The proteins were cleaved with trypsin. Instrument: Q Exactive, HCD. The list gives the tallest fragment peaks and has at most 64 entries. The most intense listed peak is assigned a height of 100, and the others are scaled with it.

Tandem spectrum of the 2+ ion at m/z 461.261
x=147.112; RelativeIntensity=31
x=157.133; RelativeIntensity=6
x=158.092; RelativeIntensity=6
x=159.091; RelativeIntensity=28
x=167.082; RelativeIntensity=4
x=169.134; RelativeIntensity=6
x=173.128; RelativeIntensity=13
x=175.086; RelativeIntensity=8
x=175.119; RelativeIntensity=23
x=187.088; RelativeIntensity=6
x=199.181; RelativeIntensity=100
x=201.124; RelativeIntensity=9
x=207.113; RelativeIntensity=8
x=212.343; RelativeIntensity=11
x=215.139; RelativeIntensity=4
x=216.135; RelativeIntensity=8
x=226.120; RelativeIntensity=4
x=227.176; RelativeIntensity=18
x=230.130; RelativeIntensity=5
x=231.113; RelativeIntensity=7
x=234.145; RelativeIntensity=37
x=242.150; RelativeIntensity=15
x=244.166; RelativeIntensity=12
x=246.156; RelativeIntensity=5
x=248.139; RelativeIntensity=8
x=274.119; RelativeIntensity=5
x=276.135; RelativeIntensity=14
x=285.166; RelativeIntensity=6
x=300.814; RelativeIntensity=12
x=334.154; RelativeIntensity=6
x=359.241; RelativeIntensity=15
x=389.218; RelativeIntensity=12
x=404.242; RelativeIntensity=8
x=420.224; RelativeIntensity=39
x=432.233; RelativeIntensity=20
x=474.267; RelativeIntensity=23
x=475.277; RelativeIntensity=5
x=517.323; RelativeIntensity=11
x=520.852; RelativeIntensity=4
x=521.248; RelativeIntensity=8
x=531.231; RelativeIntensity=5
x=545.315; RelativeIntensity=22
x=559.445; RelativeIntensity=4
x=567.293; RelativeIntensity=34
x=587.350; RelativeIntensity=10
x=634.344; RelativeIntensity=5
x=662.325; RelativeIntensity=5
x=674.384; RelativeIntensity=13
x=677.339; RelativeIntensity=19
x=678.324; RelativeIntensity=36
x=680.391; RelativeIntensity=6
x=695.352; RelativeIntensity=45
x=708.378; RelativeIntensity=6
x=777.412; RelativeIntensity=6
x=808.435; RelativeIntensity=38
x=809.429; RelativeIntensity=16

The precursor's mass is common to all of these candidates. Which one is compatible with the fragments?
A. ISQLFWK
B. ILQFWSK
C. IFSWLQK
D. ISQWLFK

Which one? B, ILQFWSK. Matched b and y ions stand at 3 for A, 7 for B, 2 for C and 3 for D.

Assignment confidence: very strong, 99%
Ions assigned: {"y1": 147.112, "y2": 234.145, "y3": 420.224, "y4": 567.293, "y5": 695.352, "y6": 808.435, "b2": 227.176, "y2-H2O": 216.135, "y5-H2O": 677.339, "y5-NH3": 678.324, "a2": 199.181, "internal LQ": 242.150, "internal QF-CO": 248.139, "internal WS": 274.119, "internal QF": 276.135, "internal FW": 334.154, "internal LQF": 389.218, "Imm-W": 159.091}